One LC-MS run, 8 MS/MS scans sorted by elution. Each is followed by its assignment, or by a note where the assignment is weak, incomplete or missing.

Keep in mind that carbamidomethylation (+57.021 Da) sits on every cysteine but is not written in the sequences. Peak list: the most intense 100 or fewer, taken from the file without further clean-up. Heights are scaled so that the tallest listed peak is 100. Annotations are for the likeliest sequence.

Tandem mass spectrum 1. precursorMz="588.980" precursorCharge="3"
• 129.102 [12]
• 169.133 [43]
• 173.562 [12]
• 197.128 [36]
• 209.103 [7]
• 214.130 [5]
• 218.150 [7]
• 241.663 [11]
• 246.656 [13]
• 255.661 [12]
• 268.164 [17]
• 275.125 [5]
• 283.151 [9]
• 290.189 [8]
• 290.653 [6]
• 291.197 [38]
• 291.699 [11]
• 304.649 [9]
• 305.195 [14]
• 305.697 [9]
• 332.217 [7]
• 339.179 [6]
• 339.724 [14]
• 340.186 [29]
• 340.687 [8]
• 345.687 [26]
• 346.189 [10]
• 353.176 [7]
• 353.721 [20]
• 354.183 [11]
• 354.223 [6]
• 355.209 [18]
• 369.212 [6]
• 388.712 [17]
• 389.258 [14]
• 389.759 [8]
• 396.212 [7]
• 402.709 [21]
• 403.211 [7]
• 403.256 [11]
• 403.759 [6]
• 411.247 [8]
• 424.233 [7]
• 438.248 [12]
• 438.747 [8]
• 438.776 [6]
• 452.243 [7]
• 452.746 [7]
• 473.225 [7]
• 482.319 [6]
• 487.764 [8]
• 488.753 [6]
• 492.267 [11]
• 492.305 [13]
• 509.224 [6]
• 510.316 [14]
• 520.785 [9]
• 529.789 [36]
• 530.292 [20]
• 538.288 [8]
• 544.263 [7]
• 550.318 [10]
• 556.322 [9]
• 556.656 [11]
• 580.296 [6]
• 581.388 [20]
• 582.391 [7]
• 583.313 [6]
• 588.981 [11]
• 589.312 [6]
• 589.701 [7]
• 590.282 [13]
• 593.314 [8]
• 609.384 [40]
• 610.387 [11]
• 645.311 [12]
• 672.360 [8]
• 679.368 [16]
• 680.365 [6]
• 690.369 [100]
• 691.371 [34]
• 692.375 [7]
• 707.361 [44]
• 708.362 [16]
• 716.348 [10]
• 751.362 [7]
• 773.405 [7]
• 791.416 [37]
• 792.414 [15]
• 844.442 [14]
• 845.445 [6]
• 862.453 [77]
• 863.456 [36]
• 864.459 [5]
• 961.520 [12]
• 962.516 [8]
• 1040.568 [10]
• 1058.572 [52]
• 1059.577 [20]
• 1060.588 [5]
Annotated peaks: y2 +AK (218.150) | y3 +H (355.209) | y4 +H (492.267) | y5 +T (593.314) | y6 +P (690.369) | y6 2+ (345.687) | y7 +T (791.416) | y7 2+ (396.212) | y8 +A (862.453) | y9 +V (961.520) | y10 +P (1058.572) | y10 2+ (529.789) | b2 +RG (214.130) | b4 +S(+79.97)K (509.224) | b5 2+ +V (304.649) | b6 +V (707.361) | b6 2+ (354.183) | b7 2+ +P (402.709) | b8 2+ +V (452.243) | b9 2+ +A (487.764) | b10 2+ +T (538.288) | y1-H2O (129.102) | y6-H2O (672.360) | y7-H2O (773.405) | y8-H2O (844.442) | y10-H2O (1040.568) | y10-H2O 2+ (520.785) | b3-H3PO4 (283.151) | b4-H3PO4 (411.247) | b5-H3PO4 (510.316) | b5-H3PO4 2+ (255.661) | b6-H3PO4 (609.384) | b6-H3PO4 2+ (305.195) | b7-H3PO4 2+ (353.721) | b8-H3PO4 2+ (403.256) | b9-H3PO4 2+ (438.776) | a6 (679.368) | parent-H3PO4 3+ (556.322) | parent 3+ (588.981) | VP-CO internal (169.133) | VP internal (197.128) | HA internal (209.103) | PVA internal (268.164) | HH internal (275.125) | PVAT internal (369.212) | PTHH internal (473.225) | PTHHA internal (544.263) | b6-H3PO4 2+ isotope (305.697) | y6 2+ isotope (346.189) | b7-H3PO4 2+ isotope (354.223) | b7 2+ isotope (403.211) | b8-H3PO4 2+ isotope (403.759) | b8 2+ isotope (452.746) | y10 2+ isotope (530.292) | parent-H3PO4 3+ isotope (556.656) | parent 3+ isotope (589.312) | b6-H3PO4 isotope (610.387) | a6 isotope (680.365) | y6 isotope (691.371) | y6 2nd isotope (692.375) | b6 isotope (708.362) | y7 isotope (792.414) | y8-H2O isotope (845.445) | y8 isotope (863.456) | y8 2nd isotope (864.459) | y9 isotope (962.516) | y10 isotope (1059.577) | y10 2nd isotope (1060.588)
Call: RGS(+79.97)KVVPVATPTHHAK (very strong)
Monoisotopic mass: 1763.9196 Da; Explained intensity: 76%; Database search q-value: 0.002

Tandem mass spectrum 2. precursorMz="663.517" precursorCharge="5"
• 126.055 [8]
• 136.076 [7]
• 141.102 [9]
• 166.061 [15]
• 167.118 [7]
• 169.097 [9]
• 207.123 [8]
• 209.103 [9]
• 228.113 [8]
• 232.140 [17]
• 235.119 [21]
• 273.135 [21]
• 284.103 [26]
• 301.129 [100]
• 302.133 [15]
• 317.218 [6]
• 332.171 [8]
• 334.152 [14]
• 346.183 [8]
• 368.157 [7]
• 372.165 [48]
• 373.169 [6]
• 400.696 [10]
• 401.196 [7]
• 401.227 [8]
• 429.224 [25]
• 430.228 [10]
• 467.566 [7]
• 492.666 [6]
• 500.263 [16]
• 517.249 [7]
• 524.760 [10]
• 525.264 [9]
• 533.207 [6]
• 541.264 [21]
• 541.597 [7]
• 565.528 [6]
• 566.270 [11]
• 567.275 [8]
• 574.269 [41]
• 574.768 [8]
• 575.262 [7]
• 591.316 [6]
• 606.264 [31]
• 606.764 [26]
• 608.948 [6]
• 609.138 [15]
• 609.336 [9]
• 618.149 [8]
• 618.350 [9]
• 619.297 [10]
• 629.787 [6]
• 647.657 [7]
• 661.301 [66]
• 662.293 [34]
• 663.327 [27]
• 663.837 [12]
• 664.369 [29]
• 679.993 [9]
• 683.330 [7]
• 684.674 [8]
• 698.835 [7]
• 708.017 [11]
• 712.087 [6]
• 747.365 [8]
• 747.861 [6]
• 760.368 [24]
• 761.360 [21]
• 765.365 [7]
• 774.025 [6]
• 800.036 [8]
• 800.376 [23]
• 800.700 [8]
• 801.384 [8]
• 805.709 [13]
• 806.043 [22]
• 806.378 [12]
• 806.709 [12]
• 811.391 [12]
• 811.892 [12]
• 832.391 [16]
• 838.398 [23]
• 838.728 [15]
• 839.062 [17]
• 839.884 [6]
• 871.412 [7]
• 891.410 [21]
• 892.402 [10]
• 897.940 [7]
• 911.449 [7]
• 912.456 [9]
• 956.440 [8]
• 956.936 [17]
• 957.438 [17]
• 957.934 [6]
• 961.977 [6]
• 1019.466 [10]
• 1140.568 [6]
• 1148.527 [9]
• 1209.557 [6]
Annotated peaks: y2 +GR (232.140) | y3 +N (346.183) | y5 +GN (517.249) | y6 +G (574.269) | y7 +S (661.301) | y8 +V (760.368) | y9 +M (891.410) | y10 +Q (1019.466) | y17 2+ (956.440) | y22 3+ (805.709) | b2 +YH (301.129) | b3 +A (372.165) | b5 +PP (566.270) | b7 +PH (800.376) | b7 2+ (400.696) | b13 3+ (467.566) | y12-NH3 2+ (629.787) | a2 (273.135) | AP-CO internal (141.102) | AP internal (169.097) | PH-CO internal (207.123) | HA internal (209.103) | PH internal (235.119) | PPH internal (332.171) | PPPH internal (429.224) | PPPAH internal (500.263) | imm(Y) (136.076) | b2 isotope (302.133) | b3 isotope (373.169) | b7 2+ isotope (401.196) | PPPH internal isotope (430.228) | b5 isotope (567.275) | b7 isotope (801.384) | y22 3+ isotope (806.043) | y22 3+ 2nd isotope (806.378) | y22 3+ 3rd isotope (806.709) | y17 2+ isotope (956.936) | y17 2+ 2nd isotope (957.438) | y17 2+ 3rd isotope (957.934)
Call: YHAPPPHPPPAHTPHQHHQQQMVSGGNNGR with an M+2 precursor (strong)
Monoisotopic mass: 3310.5452 Da; Explained intensity: 50%; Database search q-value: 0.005

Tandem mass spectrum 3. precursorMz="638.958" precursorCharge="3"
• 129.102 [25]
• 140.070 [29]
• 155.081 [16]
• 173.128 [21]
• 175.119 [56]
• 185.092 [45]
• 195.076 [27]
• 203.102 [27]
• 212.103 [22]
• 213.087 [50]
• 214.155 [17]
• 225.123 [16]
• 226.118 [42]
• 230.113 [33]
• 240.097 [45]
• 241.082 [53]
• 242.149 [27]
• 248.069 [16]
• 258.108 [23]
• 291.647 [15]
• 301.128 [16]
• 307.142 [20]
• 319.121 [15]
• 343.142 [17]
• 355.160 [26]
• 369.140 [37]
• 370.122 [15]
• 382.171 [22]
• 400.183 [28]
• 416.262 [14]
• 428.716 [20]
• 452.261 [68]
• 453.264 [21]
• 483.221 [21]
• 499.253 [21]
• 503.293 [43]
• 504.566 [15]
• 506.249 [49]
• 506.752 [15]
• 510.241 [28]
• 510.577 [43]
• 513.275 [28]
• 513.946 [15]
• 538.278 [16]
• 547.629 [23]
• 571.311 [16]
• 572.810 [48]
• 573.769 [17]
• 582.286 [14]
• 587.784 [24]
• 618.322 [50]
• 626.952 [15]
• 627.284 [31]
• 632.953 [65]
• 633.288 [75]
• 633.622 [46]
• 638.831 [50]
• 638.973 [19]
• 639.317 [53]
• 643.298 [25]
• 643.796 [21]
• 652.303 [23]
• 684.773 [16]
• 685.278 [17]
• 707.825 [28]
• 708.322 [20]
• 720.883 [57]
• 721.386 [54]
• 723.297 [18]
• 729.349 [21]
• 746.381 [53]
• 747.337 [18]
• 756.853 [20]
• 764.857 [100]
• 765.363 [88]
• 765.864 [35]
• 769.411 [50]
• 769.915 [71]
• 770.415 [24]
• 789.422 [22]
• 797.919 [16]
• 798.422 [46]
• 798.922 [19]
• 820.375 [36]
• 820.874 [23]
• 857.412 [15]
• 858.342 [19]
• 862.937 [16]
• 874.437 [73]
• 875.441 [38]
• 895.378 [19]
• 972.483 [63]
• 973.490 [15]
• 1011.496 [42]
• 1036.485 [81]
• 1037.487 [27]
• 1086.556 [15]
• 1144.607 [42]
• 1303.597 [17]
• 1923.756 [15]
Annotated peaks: y1 +R (175.119) | y6 (618.322) | y7 +Q (746.381) | y8 +Q (874.437) | y9 +H (1011.496) | y9 2+ (506.249) | y10 2+ +Y (587.784) | y11 +E (1303.597) | y11 2+ (652.303) | y13 2+ +PQ (764.857) | y13 3+ (510.241) | b2 +QE (258.108) | y7-NH3 (729.349) | y8-NH3 (857.412) | y8-H2O 2+ (428.716) | y11-H2O 2+ (643.298) | y12-NH3 2+ (707.825) | y14-H2O 2+ (820.375) | b2-H2O (240.097) | b2-NH3 (241.082) | b3-H2O (369.140) | b3-NH3 (370.122) | b6-H2O (723.297) | a2 (230.113) | parent-H2O 3+ (632.953) | EPQ internal (355.160) | QQE(+14.02)-H2O internal (382.171) | QQE(+14.02) internal (400.183) | y9 2+ isotope (506.752) | y13 3+ isotope (510.577) | parent-H2O 3+ isotope (633.288) | parent-H2O 3+ 2nd isotope (633.622) | y11-H2O 2+ isotope (643.796) | y12-NH3 2+ isotope (708.322) | y13 2+ isotope (765.363) | y13 2+ 2nd isotope (765.864) | y14-H2O 2+ isotope (820.874) | y8 isotope (875.441)
Call: QEEPQEYHQQE(+14.02)SAAAR (strong)
Monoisotopic mass: 1913.8504 Da; Explained intensity: 45%; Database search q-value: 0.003

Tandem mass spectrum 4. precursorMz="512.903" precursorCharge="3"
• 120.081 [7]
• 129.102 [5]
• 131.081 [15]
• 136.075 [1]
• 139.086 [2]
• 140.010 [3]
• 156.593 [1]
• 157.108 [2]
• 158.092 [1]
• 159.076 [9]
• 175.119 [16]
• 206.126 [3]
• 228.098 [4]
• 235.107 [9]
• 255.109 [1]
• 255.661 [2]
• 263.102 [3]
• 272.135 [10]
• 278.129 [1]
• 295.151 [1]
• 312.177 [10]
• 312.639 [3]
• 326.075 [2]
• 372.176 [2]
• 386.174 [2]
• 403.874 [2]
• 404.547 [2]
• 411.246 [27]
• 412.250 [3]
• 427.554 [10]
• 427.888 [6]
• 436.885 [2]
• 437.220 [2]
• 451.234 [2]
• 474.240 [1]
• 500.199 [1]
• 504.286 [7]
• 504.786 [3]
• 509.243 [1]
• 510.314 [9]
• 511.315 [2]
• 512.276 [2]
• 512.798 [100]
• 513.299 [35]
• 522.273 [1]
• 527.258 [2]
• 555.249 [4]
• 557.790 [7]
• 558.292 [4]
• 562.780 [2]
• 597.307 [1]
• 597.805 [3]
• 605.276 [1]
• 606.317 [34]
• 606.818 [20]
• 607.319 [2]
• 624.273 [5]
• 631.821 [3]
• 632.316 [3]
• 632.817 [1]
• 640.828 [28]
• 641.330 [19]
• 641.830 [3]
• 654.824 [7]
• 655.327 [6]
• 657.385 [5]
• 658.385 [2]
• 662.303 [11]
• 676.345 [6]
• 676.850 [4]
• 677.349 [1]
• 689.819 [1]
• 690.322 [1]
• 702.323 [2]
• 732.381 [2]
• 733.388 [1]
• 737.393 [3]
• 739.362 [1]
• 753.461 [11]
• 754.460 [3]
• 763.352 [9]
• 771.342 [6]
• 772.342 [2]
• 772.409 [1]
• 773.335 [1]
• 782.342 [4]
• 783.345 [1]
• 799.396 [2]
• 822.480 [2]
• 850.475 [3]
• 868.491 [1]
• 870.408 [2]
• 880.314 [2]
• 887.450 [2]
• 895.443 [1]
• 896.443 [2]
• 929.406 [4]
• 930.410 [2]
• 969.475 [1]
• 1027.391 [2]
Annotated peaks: y1 +R (175.119) | y2 +H (312.177) | y2 2+ (156.593) | y3 +V (411.246) | y3 2+ (206.126) | y4 +V (510.314) | y4 2+ (255.661) | y5 +F (657.385) | y6 +D (772.409) | y8 2+ +RD (522.273) | y9 2+ +A (557.790) | y10 2+ +P (606.317) | y10 3+ (404.547) | y11 2+ +S(+79.97) (689.819) | b2 +SA (159.076) | b3 +S(+79.97) (326.075) | b8 (880.314) | b9 +F (1027.391) | y1-H2O (157.108) | y1-NH3 (158.092) | y2-NH3 (295.151) | y7-NH3 (870.408) | y10-H2O 2+ (597.307) | y10-NH3 2+ (597.805) | y11-H3PO4 2+ (640.828) | y12-H3PO4 2+ (676.345) | b3-H3PO4 (228.098) | b8-H3PO4 (782.342) | b9-H3PO4 (929.406) | a2 (131.081) | DF-CO internal (235.107) | DF internal (263.102) | RD internal (272.135) | PARDD internal (555.249) | PARDDF internal (702.323) | imm(F) (120.081) | y3 isotope (412.250) | y4 isotope (511.315) | y9 2+ isotope (558.292) | y10 2+ isotope (606.818) | y10 2+ 2nd isotope (607.319) | y11-H3PO4 2+ isotope (641.330) | y11-H3PO4 2+ 2nd isotope (641.830) | y5 isotope (658.385) | y12-H3PO4 2+ isotope (676.850) | y12-H3PO4 2+ 2nd isotope (677.349) | y11 2+ isotope (690.322) | b8-H3PO4 isotope (783.345) | b9-H3PO4 isotope (930.410)
Call: SAS(+79.97)PARDDFVVHR (very strong)
Monoisotopic mass: 1535.6882 Da; Explained intensity: 51%; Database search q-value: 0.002

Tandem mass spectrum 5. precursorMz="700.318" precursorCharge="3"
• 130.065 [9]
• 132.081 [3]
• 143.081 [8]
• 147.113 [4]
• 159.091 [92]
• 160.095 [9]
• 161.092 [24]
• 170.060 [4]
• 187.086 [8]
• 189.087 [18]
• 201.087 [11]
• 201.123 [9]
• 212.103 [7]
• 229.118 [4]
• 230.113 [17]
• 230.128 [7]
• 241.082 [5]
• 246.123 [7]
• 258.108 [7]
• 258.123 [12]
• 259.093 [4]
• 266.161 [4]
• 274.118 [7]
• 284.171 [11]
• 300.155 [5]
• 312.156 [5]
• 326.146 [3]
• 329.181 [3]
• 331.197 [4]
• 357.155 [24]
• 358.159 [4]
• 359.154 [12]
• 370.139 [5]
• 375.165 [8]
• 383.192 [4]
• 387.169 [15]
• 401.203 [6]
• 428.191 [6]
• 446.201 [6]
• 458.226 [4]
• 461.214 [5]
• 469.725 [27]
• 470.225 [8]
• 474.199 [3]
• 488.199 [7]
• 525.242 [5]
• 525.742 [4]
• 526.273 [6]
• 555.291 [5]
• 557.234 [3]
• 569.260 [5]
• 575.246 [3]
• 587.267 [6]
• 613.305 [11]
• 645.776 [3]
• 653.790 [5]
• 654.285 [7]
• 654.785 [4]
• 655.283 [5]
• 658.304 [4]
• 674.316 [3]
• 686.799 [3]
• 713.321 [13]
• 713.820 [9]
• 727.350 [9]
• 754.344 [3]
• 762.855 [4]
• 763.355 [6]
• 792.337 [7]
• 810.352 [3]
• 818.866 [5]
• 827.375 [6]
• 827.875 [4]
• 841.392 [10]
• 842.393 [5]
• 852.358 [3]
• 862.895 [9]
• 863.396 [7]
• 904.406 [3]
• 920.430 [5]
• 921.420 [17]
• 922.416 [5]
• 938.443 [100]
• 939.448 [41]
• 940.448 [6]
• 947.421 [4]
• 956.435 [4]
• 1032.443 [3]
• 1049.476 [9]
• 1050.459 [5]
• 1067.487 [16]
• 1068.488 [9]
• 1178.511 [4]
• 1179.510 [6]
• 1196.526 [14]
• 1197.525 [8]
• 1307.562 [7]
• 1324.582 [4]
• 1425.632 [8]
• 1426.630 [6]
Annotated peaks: none made
Call: none found

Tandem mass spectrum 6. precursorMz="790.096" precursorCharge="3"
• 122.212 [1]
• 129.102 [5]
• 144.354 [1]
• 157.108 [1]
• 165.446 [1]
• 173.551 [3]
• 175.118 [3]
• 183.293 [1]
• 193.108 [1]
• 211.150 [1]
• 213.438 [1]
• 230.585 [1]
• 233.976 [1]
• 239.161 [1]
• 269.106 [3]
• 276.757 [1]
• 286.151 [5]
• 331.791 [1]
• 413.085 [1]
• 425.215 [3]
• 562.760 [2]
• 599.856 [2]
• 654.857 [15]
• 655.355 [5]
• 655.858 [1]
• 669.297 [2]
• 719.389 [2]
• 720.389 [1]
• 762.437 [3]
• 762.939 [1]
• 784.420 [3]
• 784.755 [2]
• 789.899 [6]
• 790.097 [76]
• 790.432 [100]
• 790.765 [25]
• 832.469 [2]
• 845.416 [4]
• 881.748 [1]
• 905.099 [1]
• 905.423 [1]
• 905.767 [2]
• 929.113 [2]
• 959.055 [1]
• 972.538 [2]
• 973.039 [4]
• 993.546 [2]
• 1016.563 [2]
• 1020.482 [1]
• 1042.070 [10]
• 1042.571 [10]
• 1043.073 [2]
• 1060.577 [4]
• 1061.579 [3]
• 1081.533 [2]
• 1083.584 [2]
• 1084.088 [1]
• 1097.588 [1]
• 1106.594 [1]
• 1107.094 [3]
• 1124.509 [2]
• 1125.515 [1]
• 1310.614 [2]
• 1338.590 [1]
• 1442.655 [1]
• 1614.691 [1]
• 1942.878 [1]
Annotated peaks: none made
Call: unassigned

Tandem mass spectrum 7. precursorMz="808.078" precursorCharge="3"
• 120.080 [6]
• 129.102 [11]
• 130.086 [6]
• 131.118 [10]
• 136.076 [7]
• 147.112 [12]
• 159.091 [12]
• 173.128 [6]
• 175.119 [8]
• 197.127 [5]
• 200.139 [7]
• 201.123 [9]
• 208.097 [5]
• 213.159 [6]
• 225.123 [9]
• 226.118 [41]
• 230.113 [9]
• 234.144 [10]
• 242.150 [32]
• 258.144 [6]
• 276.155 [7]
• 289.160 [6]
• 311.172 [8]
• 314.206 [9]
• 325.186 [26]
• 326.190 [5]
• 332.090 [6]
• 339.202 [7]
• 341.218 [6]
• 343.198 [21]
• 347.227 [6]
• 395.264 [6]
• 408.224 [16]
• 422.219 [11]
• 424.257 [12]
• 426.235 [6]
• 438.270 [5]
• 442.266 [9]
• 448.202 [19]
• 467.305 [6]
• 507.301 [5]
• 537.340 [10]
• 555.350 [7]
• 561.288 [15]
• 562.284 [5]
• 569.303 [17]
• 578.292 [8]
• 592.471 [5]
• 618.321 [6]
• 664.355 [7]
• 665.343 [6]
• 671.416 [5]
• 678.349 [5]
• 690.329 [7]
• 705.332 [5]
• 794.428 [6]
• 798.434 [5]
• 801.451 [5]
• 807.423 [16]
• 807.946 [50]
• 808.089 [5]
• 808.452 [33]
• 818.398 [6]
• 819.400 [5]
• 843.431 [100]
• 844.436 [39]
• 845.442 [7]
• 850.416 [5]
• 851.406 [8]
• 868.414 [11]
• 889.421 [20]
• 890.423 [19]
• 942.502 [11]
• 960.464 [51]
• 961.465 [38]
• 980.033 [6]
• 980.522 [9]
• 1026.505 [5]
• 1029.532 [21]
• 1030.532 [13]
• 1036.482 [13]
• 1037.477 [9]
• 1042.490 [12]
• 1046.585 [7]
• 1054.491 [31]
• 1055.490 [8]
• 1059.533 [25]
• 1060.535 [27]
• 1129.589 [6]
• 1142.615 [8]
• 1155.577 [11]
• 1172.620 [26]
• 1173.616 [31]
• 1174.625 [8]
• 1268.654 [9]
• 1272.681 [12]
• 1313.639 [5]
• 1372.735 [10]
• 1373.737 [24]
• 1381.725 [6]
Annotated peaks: y1 +R (175.119) | y3 +GG (289.160) | y6 +ISE (618.321) | y8 +PQ (843.431) | y8 2+ (422.219) | y9 +V (942.502) | y10 +S (1029.532) | y11 +I (1142.615) | b2 +LV (213.159) | b8 (868.414) | b9 +W (1054.491) | b9-H2O (1036.482) | a9 (1026.505) | VPQ internal (325.186) | PQI internal (339.202) | PQIS internal (426.235) | VPQI internal (438.270) | imm(W) (159.091) | VPQ internal isotope (326.190) | y8 isotope (844.436) | y8 2nd isotope (845.442) | y10 isotope (1030.532) | b9-H2O isotope (1037.477) | b9 isotope (1055.490)
Call: LVHTNSDTWPQISVPQISEGGR with an M+1 precursor (strong)
Monoisotopic mass: 2420.2084 Da; Explained intensity: 29%; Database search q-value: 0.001

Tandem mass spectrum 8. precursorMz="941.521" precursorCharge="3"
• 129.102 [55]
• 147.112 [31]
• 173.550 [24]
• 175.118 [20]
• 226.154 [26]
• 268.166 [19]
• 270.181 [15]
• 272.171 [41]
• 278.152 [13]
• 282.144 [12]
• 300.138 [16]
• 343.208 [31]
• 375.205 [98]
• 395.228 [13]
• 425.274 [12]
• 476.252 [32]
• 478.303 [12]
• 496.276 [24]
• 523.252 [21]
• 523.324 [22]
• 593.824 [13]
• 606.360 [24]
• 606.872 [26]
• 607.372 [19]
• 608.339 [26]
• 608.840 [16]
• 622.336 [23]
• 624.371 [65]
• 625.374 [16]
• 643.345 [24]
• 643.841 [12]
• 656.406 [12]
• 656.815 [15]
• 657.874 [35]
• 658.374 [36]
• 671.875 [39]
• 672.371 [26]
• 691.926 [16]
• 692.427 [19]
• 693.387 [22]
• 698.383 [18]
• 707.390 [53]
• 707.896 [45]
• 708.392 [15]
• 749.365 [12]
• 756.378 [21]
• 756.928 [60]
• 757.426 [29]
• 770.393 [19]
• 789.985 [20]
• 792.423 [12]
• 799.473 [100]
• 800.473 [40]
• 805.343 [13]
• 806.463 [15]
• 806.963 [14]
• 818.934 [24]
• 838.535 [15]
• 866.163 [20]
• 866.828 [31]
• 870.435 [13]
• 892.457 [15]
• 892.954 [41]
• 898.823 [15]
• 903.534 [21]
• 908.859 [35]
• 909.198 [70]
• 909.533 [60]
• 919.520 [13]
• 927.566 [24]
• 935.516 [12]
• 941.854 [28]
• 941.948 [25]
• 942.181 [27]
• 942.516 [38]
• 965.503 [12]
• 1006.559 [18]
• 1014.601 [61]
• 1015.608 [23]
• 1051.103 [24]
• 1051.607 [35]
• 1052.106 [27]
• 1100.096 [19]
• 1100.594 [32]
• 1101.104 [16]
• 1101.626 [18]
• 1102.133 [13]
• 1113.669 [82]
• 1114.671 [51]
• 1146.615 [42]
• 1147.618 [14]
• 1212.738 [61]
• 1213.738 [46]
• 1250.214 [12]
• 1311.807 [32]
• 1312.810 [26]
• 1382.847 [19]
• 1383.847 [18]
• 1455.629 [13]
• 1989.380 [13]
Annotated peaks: y1 +K (147.112) | y2 +M (278.152) | y3 +P (375.205) | y4 +T (476.252) | y7 +PIL (799.473) | y8 +K (927.566) | y9 +S (1014.601) | y10 +V (1113.669) | y11 +V (1212.738) | y11 2+ (606.872) | y12 +V (1311.807) | y12 2+ (656.406) | y13 +A (1382.847) | y13 2+ (691.926) | y15 2+ +PV (789.985) | y21 2+ (1100.096) | y26 3+ (898.823) | b2 +KP (226.154) | b5 +PSI (523.324) | b6 +T (624.371) | b9 +PPT (919.520) | b10 +S (1006.559) | b15 2+ (756.378) | y1-H2O (129.102) | y18-H3PO4 2+ (903.534) | y21-H3PO4 2+ (1051.103) | y22-H3PO4 2+ (1101.626) | y25-H3PO4 2+ (1250.214) | b6-H2O (606.360) | b12-H3PO4 (1146.615) | b13-H3PO4 2+ (622.336) | b14-H3PO4 2+ (671.875) | b15-H3PO4 2+ (707.390) | b16-H3PO4 2+ (756.928) | b17-H3PO4 2+ (806.463) | parent-H3PO4 3+ (908.859) | parent-H2O 3+ (935.516) | PVA internal (268.166) | VAV internal (270.181) | PPS internal (282.144) | PPSI internal (395.228) | PILT internal (425.274) | PPSIT internal (496.276) | y11 2+ isotope (607.372) | b6 isotope (625.374) | b14-H3PO4 2+ isotope (672.371) | y13 2+ isotope (692.427) | b15-H3PO4 2+ isotope (707.896) | b15-H3PO4 2+ 2nd isotope (708.392) | b16-H3PO4 2+ isotope (757.426) | y7 isotope (800.473) | b17-H3PO4 2+ isotope (806.963) | parent-H3PO4 3+ isotope (909.198) | parent-H3PO4 3+ 2nd isotope (909.533) | y9 isotope (1015.608) | y21-H3PO4 2+ isotope (1051.607) | y21-H3PO4 2+ 2nd isotope (1052.106) | y21 2+ isotope (1100.594) | y21 2+ 2nd isotope (1101.104) | y22-H3PO4 2+ isotope (1102.133) | y10 isotope (1114.671) | b12-H3PO4 isotope (1147.618) | y11 isotope (1213.738) | y12 isotope (1312.810) | y13 isotope (1383.847)
Call: KPPSITPPTSAS(+79.97)PVAVVVSKPILTPMK (strong); or KPPSITPPTS(+79.97)ASPVAVVVSKPILTPMK (very weak)
Positional isomers that this scan does not fully resolve.
Monoisotopic mass: 2821.5428 Da; Explained intensity: 73%; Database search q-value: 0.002

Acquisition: The protein sample was treated with trypsin for digestion. Data were collected on Orbitrap Fusion.